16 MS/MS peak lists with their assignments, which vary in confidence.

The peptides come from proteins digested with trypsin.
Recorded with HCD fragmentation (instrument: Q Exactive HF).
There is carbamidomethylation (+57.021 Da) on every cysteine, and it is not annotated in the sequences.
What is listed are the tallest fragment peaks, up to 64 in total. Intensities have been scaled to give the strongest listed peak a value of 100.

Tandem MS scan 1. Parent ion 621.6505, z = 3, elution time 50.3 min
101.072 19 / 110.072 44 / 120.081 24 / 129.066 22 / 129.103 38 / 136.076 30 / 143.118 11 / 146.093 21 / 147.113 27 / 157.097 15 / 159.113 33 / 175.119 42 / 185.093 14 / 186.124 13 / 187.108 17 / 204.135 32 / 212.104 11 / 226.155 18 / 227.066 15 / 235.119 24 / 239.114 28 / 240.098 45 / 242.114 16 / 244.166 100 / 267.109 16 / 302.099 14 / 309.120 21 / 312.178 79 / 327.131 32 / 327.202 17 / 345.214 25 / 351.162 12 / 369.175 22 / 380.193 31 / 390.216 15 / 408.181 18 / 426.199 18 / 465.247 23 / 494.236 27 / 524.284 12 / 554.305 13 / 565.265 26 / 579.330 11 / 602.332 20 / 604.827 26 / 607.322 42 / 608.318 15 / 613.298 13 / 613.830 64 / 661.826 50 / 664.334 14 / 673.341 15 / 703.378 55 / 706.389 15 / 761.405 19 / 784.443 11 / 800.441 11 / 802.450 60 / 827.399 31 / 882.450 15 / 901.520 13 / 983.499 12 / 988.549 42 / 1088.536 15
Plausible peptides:
#1 VSPSGIPHCQFVLEHR [99%]
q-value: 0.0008
Residues whose order the peaks leave open: V1-S2, P3-I6, C9-Q10, F11-V12, L13-E14
Ion assignments: imm Q = 101.072, imm H = 110.072, imm F = 120.081, a2 = 159.113, y1 = 175.119, b2 = 187.108, int. PSG = 242.114, y2 = 312.178, int. LEH = 380.193, y4 = 554.305, y9++ = 613.298, y10++ = 661.826, y6 = 800.441, y8 = 1088.536

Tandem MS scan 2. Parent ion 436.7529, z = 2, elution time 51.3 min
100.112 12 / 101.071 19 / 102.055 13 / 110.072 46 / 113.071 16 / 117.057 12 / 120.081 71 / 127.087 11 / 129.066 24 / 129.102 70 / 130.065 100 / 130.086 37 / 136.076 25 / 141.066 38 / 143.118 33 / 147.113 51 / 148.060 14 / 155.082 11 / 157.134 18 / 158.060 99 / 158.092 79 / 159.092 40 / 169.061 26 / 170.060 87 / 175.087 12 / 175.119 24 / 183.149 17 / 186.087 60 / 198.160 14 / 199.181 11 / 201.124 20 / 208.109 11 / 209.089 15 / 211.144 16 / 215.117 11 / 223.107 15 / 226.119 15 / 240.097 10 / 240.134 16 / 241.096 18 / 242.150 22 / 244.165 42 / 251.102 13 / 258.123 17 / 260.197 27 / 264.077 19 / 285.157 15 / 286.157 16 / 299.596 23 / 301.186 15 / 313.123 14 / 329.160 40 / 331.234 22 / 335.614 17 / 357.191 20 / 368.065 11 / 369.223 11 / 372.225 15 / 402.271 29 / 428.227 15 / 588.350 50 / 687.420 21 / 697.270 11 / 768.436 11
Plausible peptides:
#1 NAVWAAIK [99%]
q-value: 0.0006
Residues whose order the peaks leave open: N1-A2
Ion assignments: y1-H2O = 129.102, y1-NH3 = 130.086, y1 = 147.113, a2 = 158.092, imm W = 159.092, b2-NH3 = 169.061, b2 = 186.087, y2 = 260.197, b3 = 285.157, int. WAA = 329.160, y3 = 331.234, int. AVW = 357.191, y4 = 402.271, int. AVWA = 428.227, y5 = 588.350, y6 = 687.420

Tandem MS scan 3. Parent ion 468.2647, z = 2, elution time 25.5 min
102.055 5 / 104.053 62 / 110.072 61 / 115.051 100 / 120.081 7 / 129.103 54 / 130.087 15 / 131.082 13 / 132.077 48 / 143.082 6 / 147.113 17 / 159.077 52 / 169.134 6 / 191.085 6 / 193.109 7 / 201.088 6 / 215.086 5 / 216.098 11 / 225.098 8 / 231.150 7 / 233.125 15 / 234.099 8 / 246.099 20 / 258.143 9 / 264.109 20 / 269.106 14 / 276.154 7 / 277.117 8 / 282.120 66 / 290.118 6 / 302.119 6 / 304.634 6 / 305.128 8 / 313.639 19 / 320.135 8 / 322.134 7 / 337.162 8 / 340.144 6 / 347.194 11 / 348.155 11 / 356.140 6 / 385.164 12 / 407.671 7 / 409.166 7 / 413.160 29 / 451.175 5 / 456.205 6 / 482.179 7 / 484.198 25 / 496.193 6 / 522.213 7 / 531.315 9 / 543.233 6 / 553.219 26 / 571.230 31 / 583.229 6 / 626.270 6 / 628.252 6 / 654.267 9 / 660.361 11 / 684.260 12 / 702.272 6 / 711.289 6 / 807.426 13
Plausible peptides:
#1 KFEALAEK [90%]
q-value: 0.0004
Residues whose order the peaks leave open: F2-E3, A4-L5
Ion assignments: imm E = 102.055, imm F = 120.081, y1-H2O = 129.103, y1-NH3 = 130.087, y1 = 147.113, y2-H2O = 258.143, y2 = 276.154, y3 = 347.194, y5 = 531.315, y7 = 807.426

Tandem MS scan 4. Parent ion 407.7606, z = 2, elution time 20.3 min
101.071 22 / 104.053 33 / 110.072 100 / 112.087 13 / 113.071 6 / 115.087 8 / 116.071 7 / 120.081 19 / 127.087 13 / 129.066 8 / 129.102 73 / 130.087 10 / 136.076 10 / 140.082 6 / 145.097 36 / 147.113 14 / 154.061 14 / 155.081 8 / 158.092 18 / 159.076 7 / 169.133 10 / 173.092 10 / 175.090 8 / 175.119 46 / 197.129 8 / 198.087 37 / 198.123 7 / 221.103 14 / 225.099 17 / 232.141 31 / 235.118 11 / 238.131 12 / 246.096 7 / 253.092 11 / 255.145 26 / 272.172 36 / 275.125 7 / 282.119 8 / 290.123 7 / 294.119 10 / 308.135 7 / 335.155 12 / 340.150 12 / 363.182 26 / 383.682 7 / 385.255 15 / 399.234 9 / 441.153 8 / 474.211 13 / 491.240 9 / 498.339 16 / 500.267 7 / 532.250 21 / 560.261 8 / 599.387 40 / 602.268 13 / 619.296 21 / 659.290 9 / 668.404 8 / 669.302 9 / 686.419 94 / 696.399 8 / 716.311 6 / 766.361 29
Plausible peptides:
#1 KSTILPR [50%]
#2 KSTLLPR [50%]
Ion assignments for the first candidate: imm R-NH3 = 112.087, y1-NH3 = 158.092, y1 = 175.119, b2-H2O = 198.123, y2-NH3 = 255.145, y2 = 272.172, y3 = 385.255, y4 = 498.339, y5 = 599.387, y6-H2O = 668.404, y6 = 686.419

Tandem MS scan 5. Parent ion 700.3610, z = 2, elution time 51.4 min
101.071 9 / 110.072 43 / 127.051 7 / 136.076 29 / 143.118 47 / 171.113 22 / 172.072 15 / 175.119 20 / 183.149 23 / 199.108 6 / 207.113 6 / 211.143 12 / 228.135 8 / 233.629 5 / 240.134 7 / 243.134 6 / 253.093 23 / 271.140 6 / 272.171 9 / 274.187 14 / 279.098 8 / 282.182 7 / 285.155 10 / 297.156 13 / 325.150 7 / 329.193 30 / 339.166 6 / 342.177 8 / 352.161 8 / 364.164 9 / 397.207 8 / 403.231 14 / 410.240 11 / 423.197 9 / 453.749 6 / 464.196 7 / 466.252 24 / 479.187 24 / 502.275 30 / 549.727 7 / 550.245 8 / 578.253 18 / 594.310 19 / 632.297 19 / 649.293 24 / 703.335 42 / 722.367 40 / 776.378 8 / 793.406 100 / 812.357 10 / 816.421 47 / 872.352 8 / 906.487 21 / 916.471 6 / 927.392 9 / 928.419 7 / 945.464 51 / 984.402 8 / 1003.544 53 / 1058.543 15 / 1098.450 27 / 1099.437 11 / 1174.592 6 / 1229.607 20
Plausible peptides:
#1 AVGNLELANDEVR [99%]
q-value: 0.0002
Residues whose order the peaks leave open: A1-V2, N9-D10
Ion assignments: a2 = 143.118, b2 = 171.113, y1 = 175.119, b3 = 228.135, int. VGN = 271.140, y2 = 274.187, int. GNL = 285.155, b4-NH3 = 325.150, b4 = 342.177, y3 = 403.231, y5 = 632.297, y6 = 703.335, y7 = 816.421, y8 = 945.464, y9 = 1058.543, y11 = 1229.607

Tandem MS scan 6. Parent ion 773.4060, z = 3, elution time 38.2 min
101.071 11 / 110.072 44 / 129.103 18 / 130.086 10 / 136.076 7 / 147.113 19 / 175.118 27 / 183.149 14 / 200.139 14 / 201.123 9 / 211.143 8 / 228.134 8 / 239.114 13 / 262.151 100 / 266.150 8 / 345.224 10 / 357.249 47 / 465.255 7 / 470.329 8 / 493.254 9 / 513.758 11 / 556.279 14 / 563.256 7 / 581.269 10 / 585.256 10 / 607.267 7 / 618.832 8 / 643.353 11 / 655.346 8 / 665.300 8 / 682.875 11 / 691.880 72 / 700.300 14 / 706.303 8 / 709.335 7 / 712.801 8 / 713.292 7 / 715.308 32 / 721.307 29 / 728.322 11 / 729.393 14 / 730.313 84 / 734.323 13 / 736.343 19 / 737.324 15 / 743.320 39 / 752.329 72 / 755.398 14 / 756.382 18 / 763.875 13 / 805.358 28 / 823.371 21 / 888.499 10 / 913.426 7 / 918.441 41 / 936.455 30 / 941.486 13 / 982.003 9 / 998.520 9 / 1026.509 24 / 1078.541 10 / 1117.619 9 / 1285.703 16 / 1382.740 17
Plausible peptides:
#1 NLQHGDASIPPATQSHGHLPIK [99%]
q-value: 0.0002
Residues whose order the peaks leave open: N1-L2, G5-D6, P11-A12, T13-Q14, S15-H18, P20-I21
Ion assignments: imm Q = 101.071, imm H = 110.072, y1-H2O = 129.103, y1-NH3 = 130.086, y1 = 147.113, a2 = 200.139, b2 = 228.134, int. PPA = 266.150, y3 = 357.249, a4 = 465.255, y4 = 470.329, b4 = 493.254, y12++ = 643.353, b6 = 665.300, y13-H2O++ = 682.875, y13++ = 691.880, b7 = 736.343, b8-H2O = 805.358, b8 = 823.371, y8 = 888.499, b9-H2O = 918.441, b9 = 936.455, y19++ = 982.003, y10 = 1117.619, y12 = 1285.703, y13 = 1382.740

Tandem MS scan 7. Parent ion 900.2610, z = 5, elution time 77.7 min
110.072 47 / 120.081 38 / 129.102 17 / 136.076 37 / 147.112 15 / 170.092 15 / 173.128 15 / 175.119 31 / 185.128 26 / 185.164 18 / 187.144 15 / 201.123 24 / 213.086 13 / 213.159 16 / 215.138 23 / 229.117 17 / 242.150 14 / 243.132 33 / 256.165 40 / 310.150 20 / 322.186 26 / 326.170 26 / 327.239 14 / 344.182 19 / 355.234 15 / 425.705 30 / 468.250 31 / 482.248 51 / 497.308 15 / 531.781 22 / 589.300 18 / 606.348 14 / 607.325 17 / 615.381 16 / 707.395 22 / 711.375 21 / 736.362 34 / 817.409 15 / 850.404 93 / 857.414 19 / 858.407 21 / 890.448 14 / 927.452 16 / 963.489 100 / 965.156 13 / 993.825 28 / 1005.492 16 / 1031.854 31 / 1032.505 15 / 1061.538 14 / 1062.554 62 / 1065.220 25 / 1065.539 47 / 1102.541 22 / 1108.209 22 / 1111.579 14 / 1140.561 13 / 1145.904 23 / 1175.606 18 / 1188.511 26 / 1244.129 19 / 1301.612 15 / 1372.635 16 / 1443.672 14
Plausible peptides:
#1 ATHPTVENLVLETISLEYHEVLSAAFGHQVEENKHNALEK [90%]
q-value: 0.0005
Residues whose order the peaks leave open: A1-H3, P4-V6, E12-I14, S15-Y18, E20-V21, L22-A25, F26-K34, H35-E39
Ion assignments: imm H = 110.072, imm F = 120.081, y1-H2O = 129.102, imm Y = 136.076, y1 = 147.112, int. TV-CO = 173.128, int. AL = 185.128, int. LV-CO = 185.164, int. TI-CO = 187.144, int. TV = 201.123, int. LV = 213.159, int. TI = 215.138, int. VE = 229.117, int. LE = 243.132, b3 = 310.150, int. LET-H2O = 326.170, int. LET = 344.182, b8++ = 425.705, y8-H2O++ = 468.250, b9++ = 482.248, b10++ = 531.781, b6-H2O = 589.300, b6 = 607.325, y6 = 711.375, b7 = 736.362, b8 = 850.404, y15++ = 890.448, b9 = 963.489, y26+++ = 993.825, y19++ = 1061.538, b10 = 1062.554, y9-NH3 = 1065.539, y20-NH3++ = 1102.541, y29+++ = 1108.209, y30+++ = 1145.904, y21++ = 1175.606, y22++ = 1244.129

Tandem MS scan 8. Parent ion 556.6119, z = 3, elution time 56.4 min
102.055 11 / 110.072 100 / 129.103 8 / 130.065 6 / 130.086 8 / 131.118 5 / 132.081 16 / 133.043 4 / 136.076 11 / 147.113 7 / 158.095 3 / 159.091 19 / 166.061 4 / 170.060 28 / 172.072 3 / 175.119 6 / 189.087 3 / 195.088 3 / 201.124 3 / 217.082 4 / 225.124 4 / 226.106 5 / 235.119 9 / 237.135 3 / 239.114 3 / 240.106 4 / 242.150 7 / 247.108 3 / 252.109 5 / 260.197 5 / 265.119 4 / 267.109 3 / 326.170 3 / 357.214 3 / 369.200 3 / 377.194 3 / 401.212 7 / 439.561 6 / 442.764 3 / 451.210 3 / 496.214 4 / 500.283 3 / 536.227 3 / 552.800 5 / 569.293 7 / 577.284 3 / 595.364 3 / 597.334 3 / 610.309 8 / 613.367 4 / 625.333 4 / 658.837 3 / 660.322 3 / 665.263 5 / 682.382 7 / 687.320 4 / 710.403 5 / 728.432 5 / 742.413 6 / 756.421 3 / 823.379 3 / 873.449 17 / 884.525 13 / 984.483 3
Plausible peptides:
#1 KDLPDLVYM[Oxidation]TEAEK [90%]
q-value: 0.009
Residues whose order the peaks leave open: K1-L3, P4-D5, V7-M9, T10-E13
Ion assignments: imm E = 102.055, y1-H2O = 129.103, y1-NH3 = 130.086, imm Y = 136.076, y1 = 147.113, b3 = 357.214, b5 = 569.293, y5 = 577.284, y6-CH4SO = 660.322, b6 = 682.382, y7-CH4SO = 823.379

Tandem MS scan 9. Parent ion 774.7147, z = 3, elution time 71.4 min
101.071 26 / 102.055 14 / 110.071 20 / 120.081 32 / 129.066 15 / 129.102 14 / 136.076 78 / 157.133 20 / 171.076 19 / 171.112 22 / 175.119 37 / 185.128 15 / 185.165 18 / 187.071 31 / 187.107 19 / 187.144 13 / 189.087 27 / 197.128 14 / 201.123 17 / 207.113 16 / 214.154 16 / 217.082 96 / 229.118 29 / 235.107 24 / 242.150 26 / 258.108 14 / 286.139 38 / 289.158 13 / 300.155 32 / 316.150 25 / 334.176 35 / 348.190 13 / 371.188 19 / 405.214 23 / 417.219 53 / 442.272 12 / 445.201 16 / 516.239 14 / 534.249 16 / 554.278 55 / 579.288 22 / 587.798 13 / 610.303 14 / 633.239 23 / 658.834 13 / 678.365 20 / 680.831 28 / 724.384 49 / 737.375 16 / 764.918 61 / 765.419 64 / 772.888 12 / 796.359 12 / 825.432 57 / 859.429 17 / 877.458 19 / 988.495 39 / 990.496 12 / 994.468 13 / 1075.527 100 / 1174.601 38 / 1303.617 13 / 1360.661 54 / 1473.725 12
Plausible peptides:
#1 TDVEGLYAIGEVSYTGLHGANR [99%]
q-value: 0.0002
Residues whose order the peaks leave open: T1-D2, E4-Y7, G10-E11, G16-L17, G19-A20
Ion assignments: int. GA-CO = 101.071, imm E = 102.055, imm H = 110.071, int. GA = 129.066, imm Y = 136.076, int. AI-CO = 157.133, int. GL = 171.112, y1 = 175.119, int. AI = 185.128, int. EG = 187.071, int. VS = 187.107, a2 = 189.087, int. VE-CO = 201.123, int. YA-CO = 207.113, b2 = 217.082, int. VE = 229.118, int. YA = 235.107, int. AIG = 242.150, int. VEG = 286.139, y2 = 289.158, int. EGL = 300.155, b3 = 316.150, int. GLY = 334.176, int. LYA = 348.190, int. GLYA = 405.214, y4 = 417.219, y5 = 554.278, y11-NH3++ = 579.288, y11++ = 587.798, y13++ = 680.831, y7 = 724.384, y14++ = 737.375, y15++ = 772.888, y8 = 825.432, y9 = 988.495, y10 = 1075.527, y11 = 1174.601, y13 = 1360.661, y14 = 1473.725

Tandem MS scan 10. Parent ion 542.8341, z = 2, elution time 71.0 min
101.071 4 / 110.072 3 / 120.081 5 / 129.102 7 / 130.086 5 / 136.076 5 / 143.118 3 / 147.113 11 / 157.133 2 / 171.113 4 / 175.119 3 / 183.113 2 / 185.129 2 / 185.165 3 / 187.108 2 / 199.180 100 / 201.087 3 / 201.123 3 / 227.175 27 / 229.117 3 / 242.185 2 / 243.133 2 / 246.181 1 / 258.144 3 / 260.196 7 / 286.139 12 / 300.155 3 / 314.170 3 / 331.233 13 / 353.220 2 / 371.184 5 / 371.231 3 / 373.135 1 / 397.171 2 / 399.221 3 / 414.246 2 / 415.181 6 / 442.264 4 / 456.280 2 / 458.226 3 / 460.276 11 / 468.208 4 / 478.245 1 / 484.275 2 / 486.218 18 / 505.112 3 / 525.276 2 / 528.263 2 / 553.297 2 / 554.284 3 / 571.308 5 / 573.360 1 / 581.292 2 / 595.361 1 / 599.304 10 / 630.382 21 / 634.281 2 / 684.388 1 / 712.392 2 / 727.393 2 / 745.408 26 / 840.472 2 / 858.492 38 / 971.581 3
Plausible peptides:
#1 LIIDGIEALK [99%]
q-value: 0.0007
Residues whose order the peaks leave open: none
Ion assignments: y1-H2O = 129.102, y1-NH3 = 130.086, int. GI-CO = 143.118, y1 = 147.113, int. AL-CO = 157.133, int. GI = 171.113, int. AL = 185.129, a2 = 199.180, int. EA = 201.087, int. ID-CO = 201.123, b2 = 227.175, int. ID = 229.117, y2-H2O = 242.185, int. IE = 243.133, y2 = 260.196, int. IDG = 286.139, int. GIE = 300.155, int. IEA = 314.170, y3 = 331.233, int. IIDG = 399.221, int. DGIE = 415.181, y4-H2O = 442.264, y4 = 460.276, y5 = 573.360, y6 = 630.382, y7-H2O = 727.393, y7 = 745.408, y8 = 858.492, y9 = 971.581

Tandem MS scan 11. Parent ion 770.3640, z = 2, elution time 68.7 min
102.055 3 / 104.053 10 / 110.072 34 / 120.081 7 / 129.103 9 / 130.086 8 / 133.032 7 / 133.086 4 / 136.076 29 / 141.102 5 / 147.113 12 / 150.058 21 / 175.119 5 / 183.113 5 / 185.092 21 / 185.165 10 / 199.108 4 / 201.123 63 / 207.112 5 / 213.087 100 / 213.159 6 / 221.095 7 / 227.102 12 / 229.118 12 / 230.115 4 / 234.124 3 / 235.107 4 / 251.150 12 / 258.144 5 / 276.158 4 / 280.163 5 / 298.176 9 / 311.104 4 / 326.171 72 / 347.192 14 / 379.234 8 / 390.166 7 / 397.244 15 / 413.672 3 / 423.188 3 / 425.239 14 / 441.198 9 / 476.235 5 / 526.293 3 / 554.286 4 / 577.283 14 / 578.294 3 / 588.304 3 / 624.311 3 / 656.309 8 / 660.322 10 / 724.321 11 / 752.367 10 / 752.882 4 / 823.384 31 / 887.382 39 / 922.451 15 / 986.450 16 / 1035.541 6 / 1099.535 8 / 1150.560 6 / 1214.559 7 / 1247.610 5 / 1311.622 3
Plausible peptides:
#1 DLPDLVYM[Oxidation]TEAEK [99%]
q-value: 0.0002
Residues whose order the peaks leave open: D1-L2
Ion assignments: imm E = 102.055, imm M = 104.053, y1-H2O = 129.103, y1-NH3 = 130.086, imm Y = 136.076, y1 = 147.113, int. PD-CO = 185.092, int. LV-CO = 185.165, a2 = 201.123, int. PD = 213.087, int. LV = 213.159, b2 = 229.118, y2-H2O = 258.144, y2 = 276.158, a3 = 298.176, int. YM[Oxidation] = 311.104, b3 = 326.171, y3 = 347.192, b4-H2O = 423.188, int. PDLV = 425.239, b4 = 441.198, y4 = 476.235, b5 = 554.286, y5 = 577.283, int. PDLVY = 588.304, y11-CH4SO++ = 624.311, y11++ = 656.309, y6-CH4SO = 660.322, y6 = 724.321, y7-CH4SO = 823.384, y7 = 887.382, y8-CH4SO = 922.451, y8 = 986.450, y9-CH4SO = 1035.541, y9 = 1099.535, y10-CH4SO = 1150.560, y10 = 1214.559, y11-CH4SO = 1247.610, y11 = 1311.622

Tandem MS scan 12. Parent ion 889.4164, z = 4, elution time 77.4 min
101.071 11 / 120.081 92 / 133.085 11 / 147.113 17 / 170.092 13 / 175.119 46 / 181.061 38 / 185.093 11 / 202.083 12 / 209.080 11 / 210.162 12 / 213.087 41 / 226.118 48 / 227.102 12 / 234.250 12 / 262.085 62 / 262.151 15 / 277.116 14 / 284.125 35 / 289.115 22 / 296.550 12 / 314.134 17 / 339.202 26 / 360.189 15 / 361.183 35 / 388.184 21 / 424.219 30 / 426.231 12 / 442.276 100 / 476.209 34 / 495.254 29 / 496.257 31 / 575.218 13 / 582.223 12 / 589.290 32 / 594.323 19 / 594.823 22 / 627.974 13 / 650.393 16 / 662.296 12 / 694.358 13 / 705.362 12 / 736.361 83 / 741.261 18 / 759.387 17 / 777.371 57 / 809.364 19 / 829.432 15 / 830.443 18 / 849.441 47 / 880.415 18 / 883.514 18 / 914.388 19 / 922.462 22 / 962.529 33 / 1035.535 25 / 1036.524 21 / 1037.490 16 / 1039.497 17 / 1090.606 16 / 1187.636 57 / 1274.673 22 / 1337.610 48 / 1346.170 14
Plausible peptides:
#1 NM[Oxidation]PESPEIFEQAM[Oxidation]SNLPDAFSPQLLFLDADR [90%]
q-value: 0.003
Residues whose order the peaks leave open: N1-M2, P3-S5, P6-I8, F9-F20, P22-Q23, A29-D30
Ion assignments: imm Q = 101.071, imm F = 120.081, y1 = 175.119, b2 = 262.085, int. PDA = 284.125, int. PES = 314.134, int. PQL = 339.202, y3 = 361.183, int. SPQL = 426.231, y4 = 476.209, b5 = 575.218, y5 = 589.290, y10++ = 594.323, y10++ 13C = 594.823, y6 = 736.361, y7 = 849.441, b8 = 914.388, y8 = 962.529, y10 = 1187.636, y11 = 1274.673

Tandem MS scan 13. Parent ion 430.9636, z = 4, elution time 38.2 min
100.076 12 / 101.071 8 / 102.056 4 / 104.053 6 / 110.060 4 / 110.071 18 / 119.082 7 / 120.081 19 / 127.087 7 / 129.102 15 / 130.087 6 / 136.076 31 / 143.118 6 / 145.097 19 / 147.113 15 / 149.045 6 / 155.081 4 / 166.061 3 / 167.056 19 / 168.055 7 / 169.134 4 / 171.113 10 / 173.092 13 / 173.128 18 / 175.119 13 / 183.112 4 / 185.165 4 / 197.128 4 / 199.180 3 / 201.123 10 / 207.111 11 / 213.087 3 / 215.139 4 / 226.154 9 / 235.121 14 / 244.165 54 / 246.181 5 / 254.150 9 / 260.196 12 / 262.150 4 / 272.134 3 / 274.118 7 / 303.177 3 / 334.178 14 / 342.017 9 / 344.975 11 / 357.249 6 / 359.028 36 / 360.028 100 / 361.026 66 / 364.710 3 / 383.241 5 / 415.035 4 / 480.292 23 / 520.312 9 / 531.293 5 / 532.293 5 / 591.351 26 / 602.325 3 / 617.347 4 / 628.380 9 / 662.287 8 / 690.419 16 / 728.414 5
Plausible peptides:
#1 VNDIM[Oxidation]HTGDEIPHVK [90%]
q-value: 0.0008
Residues whose order the peaks leave open: V1-I11
Ion assignments: imm E = 102.056, imm M = 104.053, imm H = 110.071, y1-H2O = 129.102, y1-NH3 = 130.087, y1 = 147.113, y2 = 246.181, y3 = 383.241, y4 = 480.292

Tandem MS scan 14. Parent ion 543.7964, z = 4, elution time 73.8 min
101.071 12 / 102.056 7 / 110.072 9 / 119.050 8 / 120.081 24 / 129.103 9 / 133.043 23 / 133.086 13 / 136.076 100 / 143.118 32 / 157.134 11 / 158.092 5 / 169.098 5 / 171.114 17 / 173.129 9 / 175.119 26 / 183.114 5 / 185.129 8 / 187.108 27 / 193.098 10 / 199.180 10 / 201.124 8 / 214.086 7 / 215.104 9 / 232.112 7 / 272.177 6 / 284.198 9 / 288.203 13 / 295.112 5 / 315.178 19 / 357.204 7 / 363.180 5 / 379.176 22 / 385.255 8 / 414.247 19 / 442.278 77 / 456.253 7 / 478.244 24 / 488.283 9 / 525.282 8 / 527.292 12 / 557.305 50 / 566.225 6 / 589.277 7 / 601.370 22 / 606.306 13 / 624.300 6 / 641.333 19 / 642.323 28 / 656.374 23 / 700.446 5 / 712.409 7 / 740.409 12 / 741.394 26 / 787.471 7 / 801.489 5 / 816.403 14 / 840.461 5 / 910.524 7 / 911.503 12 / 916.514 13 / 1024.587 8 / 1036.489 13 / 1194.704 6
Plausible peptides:
#1 LRQENVVALLGYCVDGPLR [99%]
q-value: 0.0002
Residues whose order the peaks leave open: L1-E4, V7-L10, G11-Y12
Ion assignments: imm Q = 101.071, imm E = 102.056, imm C(cam) = 133.043, imm Y = 136.076, y1-NH3 = 158.092, y1 = 175.119, int. VAL = 284.198, y2 = 288.203, y3 = 385.255, y4 = 442.278, b4 = 527.292, y5 = 557.305, b5 = 641.333, y6 = 656.374, a6 = 712.409, b6 = 740.409, y7 = 816.403, y9 = 1036.489

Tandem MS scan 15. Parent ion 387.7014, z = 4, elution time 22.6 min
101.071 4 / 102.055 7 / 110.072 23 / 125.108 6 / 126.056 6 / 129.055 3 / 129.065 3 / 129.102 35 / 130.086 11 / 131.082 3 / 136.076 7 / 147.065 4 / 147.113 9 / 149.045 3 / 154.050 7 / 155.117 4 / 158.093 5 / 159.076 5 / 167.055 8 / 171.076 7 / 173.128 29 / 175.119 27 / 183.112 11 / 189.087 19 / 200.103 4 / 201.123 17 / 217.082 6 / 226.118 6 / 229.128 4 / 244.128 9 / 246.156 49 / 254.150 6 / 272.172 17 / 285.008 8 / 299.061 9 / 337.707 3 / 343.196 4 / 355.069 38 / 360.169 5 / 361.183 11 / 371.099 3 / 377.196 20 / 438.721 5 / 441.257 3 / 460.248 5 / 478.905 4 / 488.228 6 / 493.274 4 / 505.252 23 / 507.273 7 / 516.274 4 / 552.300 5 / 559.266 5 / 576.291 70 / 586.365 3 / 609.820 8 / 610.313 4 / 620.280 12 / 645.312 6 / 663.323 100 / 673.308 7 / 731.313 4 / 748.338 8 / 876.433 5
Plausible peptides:
#1 LSEDKVKQCVDAR [99%]
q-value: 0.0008
Residues whose order the peaks leave open: K5-V6
Ion assignments: imm Q = 101.071, imm E = 102.055, y1-NH3 = 158.093, a2 = 173.128, y1 = 175.119, b2-H2O = 183.112, b2 = 201.123, y2-NH3 = 229.128, y2 = 246.156, int. DKV = 343.196, y3 = 361.183, y7++ = 438.721, y4 = 460.248, y12+++ = 478.905, y9++ = 552.300, y10++ = 609.820, y5 = 620.280, y6-NH3 = 731.313, y6 = 748.338, y7 = 876.433

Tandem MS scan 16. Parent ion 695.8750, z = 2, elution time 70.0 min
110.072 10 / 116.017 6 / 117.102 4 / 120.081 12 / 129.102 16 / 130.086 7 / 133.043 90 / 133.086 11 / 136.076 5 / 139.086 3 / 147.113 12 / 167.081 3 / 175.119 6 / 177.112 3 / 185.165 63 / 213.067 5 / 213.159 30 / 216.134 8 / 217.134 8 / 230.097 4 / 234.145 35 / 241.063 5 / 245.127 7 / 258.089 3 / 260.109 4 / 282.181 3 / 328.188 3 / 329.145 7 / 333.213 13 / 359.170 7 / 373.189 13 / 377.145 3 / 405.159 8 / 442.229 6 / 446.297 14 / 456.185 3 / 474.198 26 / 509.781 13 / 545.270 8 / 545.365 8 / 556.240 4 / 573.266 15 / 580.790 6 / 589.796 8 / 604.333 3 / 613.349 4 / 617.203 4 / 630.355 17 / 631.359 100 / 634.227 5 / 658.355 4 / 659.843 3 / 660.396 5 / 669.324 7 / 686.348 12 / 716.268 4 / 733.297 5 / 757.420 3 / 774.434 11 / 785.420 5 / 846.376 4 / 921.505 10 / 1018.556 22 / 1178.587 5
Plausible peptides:
#1 LVCPFNDVLVSK [99%]
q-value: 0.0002
Residues whose order the peaks leave open: L1-V2
Ion assignments: imm F = 120.081, y1-H2O = 129.102, y1-NH3 = 130.086, imm C(cam) = 133.043, y1 = 147.113, a2 = 185.165, b2 = 213.159, y2-H2O = 216.134, y2 = 234.145, int. DVL = 328.188, int. NDV = 329.145, y3 = 333.213, int. PFN = 359.170, b3 = 373.189, int. FND = 377.145, int. CPF = 405.159, int. NDVL = 442.229, y4 = 446.297, int. PFND = 474.198, y9++ = 509.781, y5 = 545.365, int. PFNDV = 573.266, y10-H2O++ = 580.790, y10++ = 589.796, y6 = 660.396, int. PFNDVL = 686.348, y7 = 774.434, b7 = 846.376, y8 = 921.505, y9 = 1018.556, y10 = 1178.587